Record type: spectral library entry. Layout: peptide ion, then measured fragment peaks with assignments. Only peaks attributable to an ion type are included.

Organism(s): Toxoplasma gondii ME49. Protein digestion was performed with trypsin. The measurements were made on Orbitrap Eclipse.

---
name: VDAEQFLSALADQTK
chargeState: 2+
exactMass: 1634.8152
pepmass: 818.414
mass: [101.0707, 102.0550, 120.0805, 129.1020, 130.0862, 147.1133, 159.0778, 173.0924, 173.1283, 185.1290, 187.0707, 201.0875, 201.1228, 215.1026, 233.1662, 240.0982, 258.1089, 261.1619, 276.1340, 286.1404, 311.1360, 316.1132, 329.1467, 359.1935, 376.2197, 415.1829, 491.2476, 543.2461, 562.2851, 675.3668, 746.4062, 833.4387, 946.5214, 1056.5364, 1057.5327, 1093.5906, 1204.6305, 1221.6489]
rel: [135, 49, 382, 152, 69, 99, 68, 48, 208, 63, 110, 119, 158, 349, 57, 133, 91, 66, 81, 246, 76, 69, 93, 77, 100, 172, 242, 157, 322, 291, 360, 999, 686, 109, 117, 718, 238, 220]
ann: ["Imm-Q", "Imm-E", "Imm-F", "y(1)-H2O", "y(1)-NH3", "y(1)", "int. SA", "int. AE-CO", "int. LS-CO", "int. AL", "int. DA", "int. AE", "int. LS", "b(2)", "int. FL-CO", "int. EQ-H2O", "int. EQ", "int. FL", "int. QF", "b(3)", "int. AEQ-H2O", "int. DAE", "int. AEQ", "y(3)-NH3", "y(3)", "b(4)", "y(4)", "b(5)", "y(5)", "y(6)", "y(7)", "y(8)", "y(9)", "b(10)-H2O", "b(10)-H2O iso1", "y(10)", "y(11)-NH3", "y(11)"]
Assignment confidence: 99%

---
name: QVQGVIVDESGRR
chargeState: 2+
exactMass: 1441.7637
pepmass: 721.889
mass: [101.0707, 112.0866, 175.1187, 200.1389, 210.1234, 228.1339, 285.1560, 338.1836, 339.1665, 356.1919, 395.2075, 396.1890, 413.2135, 458.2501, 475.2734, 484.2842, 494.2752, 495.2563, 512.2833, 544.2927, 586.3030, 587.2915, 599.3184, 599.8141, 604.3171, 608.3293, 625.3687, 634.8279, 657.8594, 702.3159, 712.8846, 713.3776, 719.3475, 801.3870, 818.4099, 821.4513, 839.4597, 913.4784, 914.4714, 931.4941, 1069.5668, 1070.5542, 1087.5851, 1198.6163, 1215.6420, 1250.6417, 1268.6621]
rel: [16, 10, 73, 60, 23, 40, 21, 21, 29, 18, 14, 58, 27, 12, 28, 15, 12, 47, 35, 27, 23, 11, 14, 23, 150, 97, 20, 15, 29, 29, 552, 999, 27, 57, 33, 32, 37, 19, 70, 65, 12, 43, 49, 47, 43, 17, 33]
ann: ["a(1)", "Imm-R-NH3", "y(1)", "a(2)", "b(2)-H2O", "b(2)", "int. VQG", "b(3)-H2O", "b(3)-NH3", "b(3)", "b(4)-H2O", "b(4)-NH3", "b(4)", "y(4)-NH3", "y(4)", "a(5)", "b(5)-H2O", "b(5)-NH3", "b(5)", "y(10)++", "y(5)-H2O", "y(5)-NH3", "y(11)-H2O++", "y(11)-NH3++", "y(5)", "y(11)++", "b(6)", "b(12)++", "y(12)++", "y(6)-NH3", "parent-H2O++", "parent-NH3++", "y(6)", "y(7)-NH3", "y(7)", "b(8)-H2O", "b(8)", "y(8)-H2O", "y(8)-NH3", "y(8)", "y(10)-H2O", "y(10)-NH3", "y(10)", "y(11)-NH3", "y(11)", "b(12)-H2O", "b(12)"]
Assignment confidence: 99%